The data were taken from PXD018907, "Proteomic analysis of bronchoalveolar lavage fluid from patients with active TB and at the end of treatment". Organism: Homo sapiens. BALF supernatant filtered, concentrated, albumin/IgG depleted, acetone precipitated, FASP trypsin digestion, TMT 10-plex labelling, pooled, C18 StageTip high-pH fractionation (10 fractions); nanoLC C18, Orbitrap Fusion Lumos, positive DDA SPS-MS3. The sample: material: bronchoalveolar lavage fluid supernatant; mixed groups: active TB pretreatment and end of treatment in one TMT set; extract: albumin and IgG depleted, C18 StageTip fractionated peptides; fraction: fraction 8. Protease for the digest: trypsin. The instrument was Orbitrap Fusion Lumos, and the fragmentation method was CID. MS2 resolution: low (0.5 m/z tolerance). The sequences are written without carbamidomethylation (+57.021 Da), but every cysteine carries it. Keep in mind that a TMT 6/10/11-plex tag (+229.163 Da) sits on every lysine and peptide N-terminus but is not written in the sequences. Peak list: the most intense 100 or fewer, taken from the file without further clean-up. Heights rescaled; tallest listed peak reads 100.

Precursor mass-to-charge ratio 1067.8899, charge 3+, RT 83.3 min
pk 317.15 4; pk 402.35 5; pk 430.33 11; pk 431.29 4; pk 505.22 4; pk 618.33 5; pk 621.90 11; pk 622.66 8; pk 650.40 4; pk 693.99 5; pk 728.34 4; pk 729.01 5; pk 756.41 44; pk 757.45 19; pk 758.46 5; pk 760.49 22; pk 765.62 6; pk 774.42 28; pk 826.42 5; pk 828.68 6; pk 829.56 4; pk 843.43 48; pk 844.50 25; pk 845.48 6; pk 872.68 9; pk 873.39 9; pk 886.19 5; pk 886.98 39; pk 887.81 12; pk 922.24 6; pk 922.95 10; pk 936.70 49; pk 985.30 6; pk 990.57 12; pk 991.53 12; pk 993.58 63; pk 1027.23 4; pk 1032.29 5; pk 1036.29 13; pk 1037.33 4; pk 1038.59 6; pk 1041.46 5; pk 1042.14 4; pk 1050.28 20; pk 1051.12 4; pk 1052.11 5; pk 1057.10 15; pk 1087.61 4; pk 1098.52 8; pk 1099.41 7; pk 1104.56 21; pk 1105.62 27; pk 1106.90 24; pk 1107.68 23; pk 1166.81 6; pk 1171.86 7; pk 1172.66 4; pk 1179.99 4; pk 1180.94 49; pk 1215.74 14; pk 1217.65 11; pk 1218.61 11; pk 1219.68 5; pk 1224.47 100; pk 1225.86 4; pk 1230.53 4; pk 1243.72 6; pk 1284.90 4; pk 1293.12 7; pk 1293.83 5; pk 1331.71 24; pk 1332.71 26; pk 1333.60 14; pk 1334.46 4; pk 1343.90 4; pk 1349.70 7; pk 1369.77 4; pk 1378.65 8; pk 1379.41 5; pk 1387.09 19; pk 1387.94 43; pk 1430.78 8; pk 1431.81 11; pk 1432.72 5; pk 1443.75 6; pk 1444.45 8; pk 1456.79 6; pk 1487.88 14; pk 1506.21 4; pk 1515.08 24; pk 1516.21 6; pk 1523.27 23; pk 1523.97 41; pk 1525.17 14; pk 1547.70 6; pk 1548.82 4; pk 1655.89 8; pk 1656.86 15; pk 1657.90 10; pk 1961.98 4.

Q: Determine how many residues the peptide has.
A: 24 residues long.

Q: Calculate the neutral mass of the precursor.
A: A neutral mass of 3200.648 Da follows from (m/z − 1.00728) × 3.

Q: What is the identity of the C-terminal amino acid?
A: That is arginine (R).

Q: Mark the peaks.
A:
505.22 → y4
618.33 → y5
843.43 → y7
990.57 → y8
1104.56 → y9
1217.65 → y10
1331.71 → y11
1430.78 → y12
1655.89 → y14
828.68 → y14 2+
1387.09 → y22 2+
430.33 → b2
756.41 → b5
621.90 → b7 2+
650.40 → b8 2+
693.99 → b9 2+
1106.90 → b16 2+
826.42 → y7-NH3
1087.61 → y9-NH3
1369.77 → b9-NH3
402.35 → a2
757.45 → b5 13C
844.50 → y7 13C
1218.61 → y10 13C

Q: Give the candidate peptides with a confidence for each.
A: SLPNDKEGSCPQVNINFPQLGLCR (prob. 0.99)

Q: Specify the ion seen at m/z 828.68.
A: Assignment for m/z 828.68: y14 2+, i.e. the last 14 residues (PQVNINFPQLGLCR), charge 2+.